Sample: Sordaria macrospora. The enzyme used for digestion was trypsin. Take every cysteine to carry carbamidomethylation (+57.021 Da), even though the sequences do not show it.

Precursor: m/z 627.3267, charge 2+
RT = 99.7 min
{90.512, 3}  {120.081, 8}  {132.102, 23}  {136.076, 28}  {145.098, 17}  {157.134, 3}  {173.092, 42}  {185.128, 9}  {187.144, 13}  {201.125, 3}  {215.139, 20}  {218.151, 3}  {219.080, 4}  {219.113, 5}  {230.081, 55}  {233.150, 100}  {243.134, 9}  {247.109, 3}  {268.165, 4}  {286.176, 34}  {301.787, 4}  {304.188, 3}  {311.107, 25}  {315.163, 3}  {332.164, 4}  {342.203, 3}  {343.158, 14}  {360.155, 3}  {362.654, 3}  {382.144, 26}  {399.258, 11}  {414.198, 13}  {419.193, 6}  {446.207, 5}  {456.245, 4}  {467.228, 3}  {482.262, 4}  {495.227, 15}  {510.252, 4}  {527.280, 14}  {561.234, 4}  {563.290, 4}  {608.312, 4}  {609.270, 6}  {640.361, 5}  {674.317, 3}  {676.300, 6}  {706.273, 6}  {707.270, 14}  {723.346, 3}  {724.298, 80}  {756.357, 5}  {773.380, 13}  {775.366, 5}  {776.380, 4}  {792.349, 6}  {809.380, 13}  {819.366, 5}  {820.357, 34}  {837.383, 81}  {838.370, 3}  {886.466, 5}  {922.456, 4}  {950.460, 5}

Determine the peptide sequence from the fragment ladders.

The precursor ion at m/z 627.3267 carries charge 2+, so its neutral mass is 1252.639 Da.

y series from the C-terminal end, starting value H2O + H+ (19.018):
y1 132.102: +113.084 = L/I
y2 233.150: +101.048 = T
y3 304.188: +71.038 = A
Taking the last y ion from MH+ leaves 949.46 = a gap, left open

From a start of one proton (1.007), the b ions read from the N-terminal end:
b2 311.107: +310.100 = a gap that may be M(+15.99) + Y (this step gives no order)
b3 382.144: +71.037 = A
b4 495.227: +113.083 = L/I
b5 609.270: +114.043 = N
b6 724.298: +115.028 = D
b7 837.383: +113.085 = L/I
b8 950.460: +113.077 = L/I
Last b -> MH+ - H2O (whole peptide): 285.18 = a gap, left open

So far the sequence reads <310.100>ALNDLLATL, with masses in place of the unread parts. Each L may be isoleucine.

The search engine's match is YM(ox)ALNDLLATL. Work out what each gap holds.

310.100: YM(ox), 310.099 by calculation
Peptide mass: 1252.637 Da (calculated).

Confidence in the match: high
Annotated peaks: 233.150 = y2+, 837.383 = b7+, 724.298 = b6+, 173.092 = int AT, 820.357 = b7-NH3+, 286.176 = y3-H2O+, 136.076 = imm Y, 382.144 = b3+, 311.107 = b2+, 132.102 = y1+, 215.139 = y2-H2O+, 145.098 = int AT-CO, 495.227 = b4+, 707.270 = b6-NH3+, 414.198 = int ALND, 773.380 = b7-CH4SO+, 399.258 = y4-H2O+, 185.128 = int AL, 609.270 = b5+, 886.466 = b8-CH4SO+, 819.366 = b7-H2O+, 950.460 = b8+, 446.207 = int M(ox)ALN, 456.245 = int LNDL, 332.164 = int M(ox)AL, 219.080 = int M(ox)A, 342.203 = int DLL, 247.109 = b2-CH4SO+, 157.134 = int AL-CO, 304.188 = y3+